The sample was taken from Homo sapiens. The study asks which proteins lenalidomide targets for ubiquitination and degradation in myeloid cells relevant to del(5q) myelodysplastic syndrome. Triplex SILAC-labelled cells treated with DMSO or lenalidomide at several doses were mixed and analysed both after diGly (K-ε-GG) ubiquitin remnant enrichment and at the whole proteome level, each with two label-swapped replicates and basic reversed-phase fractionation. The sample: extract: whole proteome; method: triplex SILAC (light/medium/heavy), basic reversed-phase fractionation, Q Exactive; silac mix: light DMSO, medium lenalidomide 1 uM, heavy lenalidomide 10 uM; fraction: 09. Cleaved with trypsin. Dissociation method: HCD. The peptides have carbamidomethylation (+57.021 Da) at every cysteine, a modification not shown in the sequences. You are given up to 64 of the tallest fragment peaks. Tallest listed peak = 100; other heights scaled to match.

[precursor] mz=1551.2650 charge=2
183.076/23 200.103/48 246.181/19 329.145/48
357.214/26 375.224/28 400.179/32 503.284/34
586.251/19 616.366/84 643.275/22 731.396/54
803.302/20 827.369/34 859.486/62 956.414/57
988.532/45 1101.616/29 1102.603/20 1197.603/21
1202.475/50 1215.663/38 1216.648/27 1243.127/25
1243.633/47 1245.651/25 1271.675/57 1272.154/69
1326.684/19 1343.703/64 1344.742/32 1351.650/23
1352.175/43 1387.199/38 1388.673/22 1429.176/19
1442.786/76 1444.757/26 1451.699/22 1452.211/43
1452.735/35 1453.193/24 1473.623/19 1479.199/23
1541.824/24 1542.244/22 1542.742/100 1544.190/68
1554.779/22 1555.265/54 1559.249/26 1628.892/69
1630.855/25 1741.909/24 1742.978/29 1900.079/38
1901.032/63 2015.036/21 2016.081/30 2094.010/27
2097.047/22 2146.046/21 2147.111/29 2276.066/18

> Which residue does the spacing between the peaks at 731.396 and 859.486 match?
Observed 128.090, residue mass 128.095, matched to lysine (K).

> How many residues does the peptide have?
The peptide is 28 residues long.

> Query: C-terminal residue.
Lysine [K].

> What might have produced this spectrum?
{"AQEACGPLEMDSALSVVQNLEKDLQEVK": "99%"}

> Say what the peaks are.
b_2-NH3 183.076
b_2 200.103
y_2 246.181
b_3 329.145
y_3-H2O 357.214
y_3 375.224
b_4 400.179
y_4 503.284
int(PLEMD) 586.251
y_5 616.366
y_6 731.396
b_8 827.369
y_7 859.486
b_9 956.414
y_8 988.532
y_9 1101.616
b_11 1202.475
y_10 1215.663
y_22++ 1243.127
y_22++ 13C 1243.633
y_23++ 1271.675
y_11-NH3 1326.684
y_11 1343.703
y_24++ 1351.650
y_25++ 1387.199
y_12 1442.786
y_26++ 1451.699
y_26++ 13C 1452.211
b_14 1473.623
y_13 1541.824
precursor-H2O++ 1542.244
precursor-NH3++ 1542.742
y_14 1628.892
y_18 2015.036

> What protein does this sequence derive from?
Talin-1 (TLN1, Q9Y490), residues 1041 to 1068.